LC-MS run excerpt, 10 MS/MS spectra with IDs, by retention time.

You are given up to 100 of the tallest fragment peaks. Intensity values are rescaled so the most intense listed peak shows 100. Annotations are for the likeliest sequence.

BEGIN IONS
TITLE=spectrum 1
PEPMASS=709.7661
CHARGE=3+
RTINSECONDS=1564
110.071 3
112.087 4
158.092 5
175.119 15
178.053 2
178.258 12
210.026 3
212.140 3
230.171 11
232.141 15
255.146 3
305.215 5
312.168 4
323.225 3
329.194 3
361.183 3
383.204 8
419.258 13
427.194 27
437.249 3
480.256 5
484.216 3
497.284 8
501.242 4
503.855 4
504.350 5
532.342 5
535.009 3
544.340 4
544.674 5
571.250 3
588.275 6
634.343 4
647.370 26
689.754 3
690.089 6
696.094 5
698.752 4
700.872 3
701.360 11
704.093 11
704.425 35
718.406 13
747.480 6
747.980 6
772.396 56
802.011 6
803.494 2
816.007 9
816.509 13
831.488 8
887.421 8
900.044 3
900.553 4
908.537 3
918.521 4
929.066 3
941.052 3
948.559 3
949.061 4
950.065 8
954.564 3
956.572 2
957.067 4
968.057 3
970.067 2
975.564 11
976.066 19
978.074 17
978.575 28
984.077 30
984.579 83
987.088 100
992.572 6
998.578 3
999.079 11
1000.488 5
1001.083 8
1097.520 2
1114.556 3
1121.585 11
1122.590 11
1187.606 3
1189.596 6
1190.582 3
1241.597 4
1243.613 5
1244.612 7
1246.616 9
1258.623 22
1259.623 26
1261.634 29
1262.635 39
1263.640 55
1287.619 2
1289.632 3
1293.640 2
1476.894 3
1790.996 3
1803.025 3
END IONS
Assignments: y1 +R at 175.119; y3 +GP at 329.194; y5 +PA at 497.284; y6 +H at 634.343; y10 at 1121.585; b3²⁺ +(tmtpro)-K(tmtpro)LR at 503.855; b7²⁺ at 747.480; b8²⁺ +H at 816.007; b10²⁺ +PA at 900.044; y1-NH3 at 158.092; y2-NH3 at 255.146; y3-NH3 at 312.168; y4-NH3 at 383.204; y5-NH3 at 480.256; precursor-NH3³⁺ at 704.093; immonium H at 110.071; immonium R-NH3 at 112.087; tag ion at 305.215; b7²⁺ iso1 at 747.980; b8²⁺ iso1 at 816.509; b10²⁺ iso1 at 900.553; y10 iso1 at 1122.590
Rank 1: (tmtpro)-K(tmtpro)LRPLYNHPAGPR
Estimated confidence: 90%

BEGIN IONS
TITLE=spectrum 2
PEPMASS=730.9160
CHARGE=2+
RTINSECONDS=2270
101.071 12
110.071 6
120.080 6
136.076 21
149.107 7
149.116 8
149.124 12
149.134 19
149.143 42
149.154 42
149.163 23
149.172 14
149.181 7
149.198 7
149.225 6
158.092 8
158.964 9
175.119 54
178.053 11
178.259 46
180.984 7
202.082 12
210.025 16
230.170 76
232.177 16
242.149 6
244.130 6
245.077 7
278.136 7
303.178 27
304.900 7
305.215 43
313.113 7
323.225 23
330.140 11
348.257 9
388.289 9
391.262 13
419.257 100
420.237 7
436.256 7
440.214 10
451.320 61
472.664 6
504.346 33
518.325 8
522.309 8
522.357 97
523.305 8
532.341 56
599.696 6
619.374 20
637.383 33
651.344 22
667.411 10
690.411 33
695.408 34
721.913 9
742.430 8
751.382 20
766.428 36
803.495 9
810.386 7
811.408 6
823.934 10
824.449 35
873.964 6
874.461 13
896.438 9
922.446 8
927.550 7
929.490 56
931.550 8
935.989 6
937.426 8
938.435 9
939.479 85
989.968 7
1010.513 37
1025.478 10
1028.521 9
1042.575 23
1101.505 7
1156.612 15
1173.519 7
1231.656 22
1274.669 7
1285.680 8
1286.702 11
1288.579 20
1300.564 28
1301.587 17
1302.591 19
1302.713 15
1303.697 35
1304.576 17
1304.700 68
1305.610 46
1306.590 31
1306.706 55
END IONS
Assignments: y1 +K(tmtpro) at 451.320; y2 +A at 522.357; y3 +D at 637.383; y4 +E at 766.428; y5 +Y at 929.490; y6 +I at 1042.575; b1 +(tmtpro)-N at 419.257; b2 +I at 532.341; b3 +Y at 695.408; b4 +E at 824.449; b5 +D at 939.479; b6 +A at 1010.513; y3-H2O at 619.374; b5-NH3 at 922.446; a1 at 391.262; a2 at 504.346; a3 at 667.411; precursor-H2O²⁺ at 721.913; immonium Y at 136.076; tag ion at 305.215
Rank 1: (tmtpro)-NIYEDAK(tmtpro)
Estimated confidence: 99%

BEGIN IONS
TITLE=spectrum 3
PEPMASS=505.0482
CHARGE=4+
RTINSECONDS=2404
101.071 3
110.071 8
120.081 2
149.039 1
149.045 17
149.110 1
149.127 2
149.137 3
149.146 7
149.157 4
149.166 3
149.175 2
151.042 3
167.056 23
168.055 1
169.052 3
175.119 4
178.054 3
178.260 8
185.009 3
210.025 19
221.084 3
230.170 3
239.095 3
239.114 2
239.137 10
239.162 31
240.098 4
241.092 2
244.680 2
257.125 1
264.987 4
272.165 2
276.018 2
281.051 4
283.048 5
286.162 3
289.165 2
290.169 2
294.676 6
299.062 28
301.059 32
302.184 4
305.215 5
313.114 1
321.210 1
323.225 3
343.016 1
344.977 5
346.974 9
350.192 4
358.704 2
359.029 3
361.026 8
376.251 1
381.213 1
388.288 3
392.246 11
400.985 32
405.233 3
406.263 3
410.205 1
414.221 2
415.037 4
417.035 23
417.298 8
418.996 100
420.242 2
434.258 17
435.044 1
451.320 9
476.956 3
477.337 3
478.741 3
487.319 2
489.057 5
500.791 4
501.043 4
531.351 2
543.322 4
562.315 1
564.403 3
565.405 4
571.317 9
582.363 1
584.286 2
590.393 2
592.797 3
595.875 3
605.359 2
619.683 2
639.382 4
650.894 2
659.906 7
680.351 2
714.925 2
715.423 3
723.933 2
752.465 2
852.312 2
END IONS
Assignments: y1 +R at 175.119; y4²⁺ +ILK(tmtpro) at 417.298; y6²⁺ +LD at 531.351; y7²⁺ +E at 595.875; y8²⁺ +Q at 659.906; y9²⁺ +Q at 723.933; b1 +(tmtpro)-E at 434.258; b2 +H at 571.317; b2²⁺ at 286.162; b3²⁺ +Q at 350.192; b4²⁺ +Q at 414.221; b5²⁺ +E at 478.741; b7²⁺ +LD at 592.797; y2-NH3 at 590.393; y8-H2O²⁺ at 650.894; y9-H2O²⁺ at 714.925; y9-NH3²⁺ at 715.423; b7-NH3²⁺ at 584.286; a1 at 406.263; a2 at 543.322; precursor-NH3⁴⁺ at 500.791; immonium Q at 101.071; immonium H at 110.071; tag ion at 305.215; precursor-NH3⁴⁺ iso1 at 501.043
Rank 1: (tmtpro)-EHQQELDILK(tmtpro)R
Estimated confidence: 99%

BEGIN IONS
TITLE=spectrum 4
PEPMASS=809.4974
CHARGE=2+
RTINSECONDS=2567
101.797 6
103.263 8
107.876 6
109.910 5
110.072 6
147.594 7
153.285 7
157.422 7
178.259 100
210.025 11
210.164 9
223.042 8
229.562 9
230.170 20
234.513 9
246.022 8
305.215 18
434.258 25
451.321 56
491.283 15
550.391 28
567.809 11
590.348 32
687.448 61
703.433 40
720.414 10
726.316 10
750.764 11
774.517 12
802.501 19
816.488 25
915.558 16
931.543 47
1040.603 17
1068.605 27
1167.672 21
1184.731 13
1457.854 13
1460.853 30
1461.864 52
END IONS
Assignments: y1 +K(tmtpro) at 451.321; y2 +V at 550.391; y3 +H at 687.448; y4 +E at 816.488; y5 +V at 915.558; y8 +GVL at 1184.731; b1 +(tmtpro)-E at 434.258; b2 +G at 491.283; b3 +V at 590.348; b4 +L at 703.433; b5 +V at 802.501; b6 +E at 931.543; b7 +H at 1068.605; b8 +V at 1167.672; a7 at 1040.603; immonium H at 110.072; tag ion at 305.215
Rank 1: (tmtpro)-EGVLVEHVK(tmtpro)
Estimated confidence: 99%

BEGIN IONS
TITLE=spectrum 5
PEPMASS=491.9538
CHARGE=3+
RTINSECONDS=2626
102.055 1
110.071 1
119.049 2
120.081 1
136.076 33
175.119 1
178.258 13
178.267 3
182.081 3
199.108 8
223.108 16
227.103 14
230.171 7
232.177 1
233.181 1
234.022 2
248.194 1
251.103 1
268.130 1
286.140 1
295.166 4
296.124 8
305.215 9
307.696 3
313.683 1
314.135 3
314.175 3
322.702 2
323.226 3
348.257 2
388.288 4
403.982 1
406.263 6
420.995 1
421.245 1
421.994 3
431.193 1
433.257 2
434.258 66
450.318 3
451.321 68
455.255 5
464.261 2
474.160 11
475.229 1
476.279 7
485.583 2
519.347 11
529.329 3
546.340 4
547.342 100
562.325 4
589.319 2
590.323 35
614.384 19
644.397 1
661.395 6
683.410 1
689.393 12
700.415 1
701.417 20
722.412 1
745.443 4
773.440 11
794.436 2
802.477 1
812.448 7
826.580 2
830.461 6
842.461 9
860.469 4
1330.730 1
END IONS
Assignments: y1 +K(tmtpro) at 451.321; y2 +Y at 614.384; y2²⁺ at 307.696; y3 +S at 701.417; y4 +E at 830.461; y5²⁺ +P at 464.261; b1 +(tmtpro)-E at 434.258; b2 +L at 547.342; b3 +P at 644.397; b4 +E at 773.440; b5 +S at 860.469; y3-H2O at 683.410; y4-H2O at 812.448; y5-H2O²⁺ at 455.255; b2-H2O at 529.329; b5-H2O at 842.461; a1 at 406.263; a2 at 519.347; a4 at 745.443; internal PE-CO at 199.108; internal SY-CO at 223.108; internal PE at 227.103; internal SY at 251.103; internal PES-H2O at 296.124; internal PES at 314.135; immonium E at 102.055; immonium Y at 136.076; tag ion at 305.215
Rank 1: (tmtpro)-ELPESYK(tmtpro)
Estimated confidence: 99%

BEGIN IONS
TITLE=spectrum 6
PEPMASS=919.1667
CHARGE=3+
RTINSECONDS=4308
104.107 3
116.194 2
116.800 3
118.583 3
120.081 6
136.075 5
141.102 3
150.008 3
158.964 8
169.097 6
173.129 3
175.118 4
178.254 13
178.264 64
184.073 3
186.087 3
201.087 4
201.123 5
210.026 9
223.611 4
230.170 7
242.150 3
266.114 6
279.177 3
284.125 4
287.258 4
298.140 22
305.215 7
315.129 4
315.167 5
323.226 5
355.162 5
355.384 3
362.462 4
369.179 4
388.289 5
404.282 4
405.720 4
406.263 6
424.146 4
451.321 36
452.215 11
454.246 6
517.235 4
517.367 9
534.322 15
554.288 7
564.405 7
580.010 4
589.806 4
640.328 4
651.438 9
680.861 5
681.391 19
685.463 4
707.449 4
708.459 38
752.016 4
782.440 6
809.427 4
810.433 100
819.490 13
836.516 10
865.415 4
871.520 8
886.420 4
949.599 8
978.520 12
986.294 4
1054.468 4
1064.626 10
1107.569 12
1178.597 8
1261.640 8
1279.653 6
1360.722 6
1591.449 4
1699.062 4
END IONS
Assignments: y1 +K(tmtpro) at 451.321; y2 +L at 564.405; y3 +S at 651.438; y4 +G at 708.459; y5 +Q at 836.516; y6 +L at 949.599; y7 +D at 1064.626; b1 +(tmtpro)-T at 406.263; b3 +GA at 534.322; b4 +F at 681.391; b5 +E at 810.433; b7 +PA at 978.520; b8 +E at 1107.569; b9 +A at 1178.597; b10 +T at 1279.653; y5-NH3 at 819.490; b10-H2O at 1261.640; a5 at 782.440; internal PA-CO at 141.102; internal PA at 169.097; internal TV-CO at 173.129; internal NA at 186.087; internal AE at 201.087; internal TV at 201.123; internal LQ at 242.150; internal EPA at 298.140; internal AQD at 315.129; internal TVN at 315.167; internal PAEA at 369.179; immonium F at 120.081; tag ion at 305.215
Rank 1: (tmtpro)-TGAFEPAEATVNAQDLQGSLK(tmtpro)
Estimated confidence: 99%

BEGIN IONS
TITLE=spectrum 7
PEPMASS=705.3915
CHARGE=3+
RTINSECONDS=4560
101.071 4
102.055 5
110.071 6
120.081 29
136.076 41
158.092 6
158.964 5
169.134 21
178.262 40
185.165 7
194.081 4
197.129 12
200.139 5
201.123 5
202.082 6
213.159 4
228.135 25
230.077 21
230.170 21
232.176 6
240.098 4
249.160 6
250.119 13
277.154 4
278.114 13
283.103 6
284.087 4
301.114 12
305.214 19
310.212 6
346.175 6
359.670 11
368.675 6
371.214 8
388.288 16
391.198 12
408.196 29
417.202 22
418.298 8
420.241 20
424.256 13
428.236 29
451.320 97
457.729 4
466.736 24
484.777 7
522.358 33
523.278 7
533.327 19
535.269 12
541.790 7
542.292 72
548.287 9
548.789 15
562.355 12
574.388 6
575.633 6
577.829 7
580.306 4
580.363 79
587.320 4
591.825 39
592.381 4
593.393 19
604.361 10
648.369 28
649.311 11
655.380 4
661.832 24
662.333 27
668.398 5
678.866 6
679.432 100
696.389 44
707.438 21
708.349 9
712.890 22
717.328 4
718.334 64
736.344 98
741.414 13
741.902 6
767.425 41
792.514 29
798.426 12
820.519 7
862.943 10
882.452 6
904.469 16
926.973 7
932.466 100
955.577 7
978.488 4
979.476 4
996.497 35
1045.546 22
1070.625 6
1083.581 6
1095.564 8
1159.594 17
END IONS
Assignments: y1 +K(tmtpro) at 451.320; y2 +E at 580.363; y3 +V at 679.432; y4 +I at 792.514; y5 +Y at 955.577; b1 +(tmtpro)-D at 420.241; b2 +D at 535.269; b4 +GG at 649.311; b5 +S at 736.344; b7 +PV at 932.466; b8 +I at 1045.546; b9 +N at 1159.594; y2-H2O at 562.355; b5-H2O at 718.334; a5 at 708.349; a7 at 904.469; internal GGS at 202.082; internal DGG at 230.077; internal PVI at 310.212; internal INY at 391.198; internal PVIN at 424.256; internal PVINY at 587.320; immonium E at 102.055; immonium Y at 136.076; tag ion at 305.214
Rank 1: (tmtpro)-DDGGSPVINYIVEK(tmtpro)
Estimated confidence: 99%

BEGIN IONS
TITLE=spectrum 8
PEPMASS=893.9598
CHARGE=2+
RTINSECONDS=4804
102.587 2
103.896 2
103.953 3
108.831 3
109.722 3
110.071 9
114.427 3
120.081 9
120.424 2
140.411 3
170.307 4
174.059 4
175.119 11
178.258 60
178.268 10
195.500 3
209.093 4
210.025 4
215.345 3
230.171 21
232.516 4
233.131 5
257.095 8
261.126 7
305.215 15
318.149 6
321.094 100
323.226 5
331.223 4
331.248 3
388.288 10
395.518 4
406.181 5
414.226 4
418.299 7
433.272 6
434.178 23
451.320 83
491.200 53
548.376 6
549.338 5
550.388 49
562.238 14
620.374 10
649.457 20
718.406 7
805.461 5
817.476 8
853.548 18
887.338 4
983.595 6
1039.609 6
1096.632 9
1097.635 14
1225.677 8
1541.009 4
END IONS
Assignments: y1 +K(tmtpro) at 451.320; y2 +V at 550.388; y3 +V at 649.457; y5 +GF at 853.548; y7 +GE at 1039.609; y8 +G at 1096.632; y9 +E at 1225.677; b1 +(ac)-M at 174.059; b2 +M(ox) at 321.094; b3 +L at 434.178; b4 +G at 491.200; b5 +A at 562.238; b2-CH4SO at 257.095; a3 at 406.181; internal M(ox)L-CO at 233.131; internal M(ox)L at 261.126; internal M(ox)LG at 318.149; immonium F at 120.081; tag ion at 305.215
Rank 1: (ac)-MM(ox)LGAEGGEGFVVK(tmtpro)
Estimated confidence: 90%
Next best: (ac)-M(ox)MLGAEGGEGFVVK(tmtpro) [5%]

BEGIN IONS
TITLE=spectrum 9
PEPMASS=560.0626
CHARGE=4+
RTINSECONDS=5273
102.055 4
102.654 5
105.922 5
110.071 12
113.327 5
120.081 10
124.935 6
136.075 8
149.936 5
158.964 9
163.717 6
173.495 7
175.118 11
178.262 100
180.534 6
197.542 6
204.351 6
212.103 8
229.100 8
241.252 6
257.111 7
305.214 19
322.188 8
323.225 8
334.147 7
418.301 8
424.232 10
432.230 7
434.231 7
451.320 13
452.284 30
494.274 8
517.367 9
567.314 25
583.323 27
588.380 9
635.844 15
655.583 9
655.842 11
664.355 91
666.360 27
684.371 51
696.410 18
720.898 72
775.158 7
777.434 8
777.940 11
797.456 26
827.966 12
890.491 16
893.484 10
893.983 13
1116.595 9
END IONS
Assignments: y1 +R at 175.118; y4 +YVG at 494.274; y7 +PIW at 890.491; y9²⁺ +SR at 567.314; y10²⁺ +H at 635.844; y10³⁺ at 424.232; y11²⁺ +G at 664.355; y12²⁺ +L at 720.898; y13²⁺ +L at 777.434; y14²⁺ +T at 827.966; y15²⁺ +M at 893.484; b1 +(tmtpro)-F at 452.284; b2 +M at 583.323; b3 +T at 684.371; b4 +L at 797.456; y9-NH3 at 1116.595; y11-NH3²⁺ at 655.842; b3-H2O at 666.360; immonium H at 110.071; immonium F at 120.081; immonium Y at 136.075; tag ion at 305.214; y13²⁺ iso1 at 777.940; y15²⁺ iso1 at 893.983
Rank 1: (tmtpro)-FMTLLGHSRPIWYVGR
Estimated confidence: 99%

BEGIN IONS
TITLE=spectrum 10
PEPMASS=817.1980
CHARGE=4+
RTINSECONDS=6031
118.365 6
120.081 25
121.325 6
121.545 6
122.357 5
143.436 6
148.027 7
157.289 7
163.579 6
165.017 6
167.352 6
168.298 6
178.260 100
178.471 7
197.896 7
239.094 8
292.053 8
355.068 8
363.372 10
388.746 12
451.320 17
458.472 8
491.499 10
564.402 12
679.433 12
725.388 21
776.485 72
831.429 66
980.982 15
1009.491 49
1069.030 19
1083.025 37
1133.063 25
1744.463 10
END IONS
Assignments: y1 +K(tmtpro) at 451.320; y2 +L at 564.402; y3 +D at 679.433; y4 +P at 776.485; y4²⁺ at 388.746; b10²⁺ at 725.388; b12²⁺ +PD at 831.429; b15²⁺ +PSD at 980.982; b16²⁺ +G at 1009.491; b17²⁺ +F at 1083.025; immonium F at 120.081
Rank 1: (tmtpro)-AEADRIVFENPDPSDGFVLIPDLK(tmtpro)
Estimated confidence: 90%

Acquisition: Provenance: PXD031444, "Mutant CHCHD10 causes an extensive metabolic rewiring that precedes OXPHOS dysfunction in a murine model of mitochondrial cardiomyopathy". Species sampled: Mus musculus. The sample: material: heart. Digestion was done with trypsin. Acquired on Orbitrap Fusion Lumos with HCD.